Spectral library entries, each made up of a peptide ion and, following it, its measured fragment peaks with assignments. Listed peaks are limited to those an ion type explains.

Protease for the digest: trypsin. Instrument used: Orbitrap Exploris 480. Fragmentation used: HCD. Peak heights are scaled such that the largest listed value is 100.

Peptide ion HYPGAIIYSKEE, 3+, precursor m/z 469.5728
{110.072, 11}(immonium H) {136.076, 53}(immonium Y) {216.135, 39}(SK internal) {226.121, 11}(PGA internal) {242.152, 8}(GAI internal) {273.137, 27}(a2)
{301.131, 90}(b2) {339.204, 16}(PGAI internal) {345.179, 11}(SKE internal) {379.198, 13}(YSK internal) {405.202, 25}(y3) {452.292, 14}(PGAII internal)
{455.207, 11}(b4) {492.231, 57}(y4) {498.249, 16}(a5) {508.241, 43}(YSKE internal) {526.243, 100}(b5) {611.331, 16}(a6)
{639.329, 87}(b6) {655.298, 77}(y5) {768.385, 20}(y6)
Certainty: 99%

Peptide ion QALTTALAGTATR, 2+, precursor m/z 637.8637
{101.072, 9}(a1) {172.109, 29}(a2) {175.120, 34}(y1) {182.093, 23}(b2-H2O) {200.104, 40}(b2) {295.178, 11}(b3-H2O)
{296.161, 11}(b3-NH3) {313.189, 35}(b3) {397.210, 15}(b4-NH3) {505.276, 48}(y5) {576.314, 70}(y6) {628.854, 87}(parent-H2O^2+)
{689.398, 71}(y7) {760.436, 69}(y8) {861.484, 76}(y9) {962.532, 100}(y10) {1075.616, 66}(y11) {1146.661, 12}(y12)
Certainty: 99%